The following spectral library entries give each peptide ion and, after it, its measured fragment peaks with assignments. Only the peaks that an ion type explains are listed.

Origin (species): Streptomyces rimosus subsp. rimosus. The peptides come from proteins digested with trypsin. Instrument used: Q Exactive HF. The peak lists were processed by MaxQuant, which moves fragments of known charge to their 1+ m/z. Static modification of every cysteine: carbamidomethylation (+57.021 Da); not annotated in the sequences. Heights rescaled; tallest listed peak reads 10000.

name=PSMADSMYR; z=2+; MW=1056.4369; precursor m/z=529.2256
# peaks
m=104.0537 h=1903 [imm(M)];
m=112.0878 h=622 [imm(R-NH3)];
m=136.0764 h=993 [imm(Y)];
m=157.0978 h=4886 [a(2)];
m=158.0919 h=808 [y(1)-NH3];
m=167.0822 h=2217 [b(2)-H2O];
m=175.1197 h=5376 [y(1)];
m=185.0928 h=4744 [b(2)];
m=298.1214 h=640 [b(3)-H2O];
m=321.1573 h=825 [y(2)-NH3];
m=556.2571 h=5088 [y(4)];
m=671.2837 h=2027 [y(5)];
m=742.3212 h=4384 [y(6)];
m=873.3615 h=5111 [y(7)];
m=942.3769 h=609 [y(8)-H2O];
m=960.3947 h=10000 [y(8)]
$$$$
Match confidence: confident, 99%

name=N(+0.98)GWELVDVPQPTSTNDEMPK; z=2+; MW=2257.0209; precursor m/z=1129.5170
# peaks
m=159.0921 h=1078 [imm(W)];
m=197.1279 h=179 [internal VP];
m=213.1596 h=174 [internal LV];
m=226.1189 h=499 [internal PQ];
m=244.1660 h=659 [y(2)];
m=316.1310 h=288 [internal WE];
m=328.1874 h=179 [internal LVD];
m=341.1245 h=197 [b(3)-H2O];
m=359.1359 h=714 [b(3)];
m=429.2130 h=406 [internal WEL];
m=457.2323 h=305 [internal ELVD];
m=460.1819 h=299 [a(4)];
m=470.1663 h=471 [b(4)-H2O];
m=486.2318 h=227 [internal GWEL];
m=488.1790 h=1653 [b(4)];
m=504.2486 h=264 [y(4)];
m=573.2676 h=604 [a(5)];
m=583.2521 h=601 [b(5)-H2O];
m=601.2628 h=2106 [b(5)];
m=616.2613 h=265 [internal PTSTND];
m=672.3345 h=470 [a(6)];
m=682.3198 h=347 [b(6)-H2O];
m=700.3314 h=1155 [b(6)];
m=733.3173 h=238 [y(6)];
m=797.3480 h=446 [b(7)-H2O];
m=815.3568 h=1343 [b(7)];
m=834.3655 h=289 [y(7)];
m=896.4180 h=223 [b(8)-H2O];
m=914.4261 h=687 [b(8)];
m=921.4017 h=431 [y(8)];
m=1119.4990 h=3604 [y(10)];
m=1326.6106 h=260 [y(12)-H2O];
m=1327.5959 h=248 [y(12)-NH3];
m=1344.6132 h=10000 [y(12)];
m=1443.6819 h=1141 [y(13)];
m=1558.7112 h=1912 [y(14)];
m=1657.7762 h=798 [y(15)]
$$$$
Match confidence: confident, 99%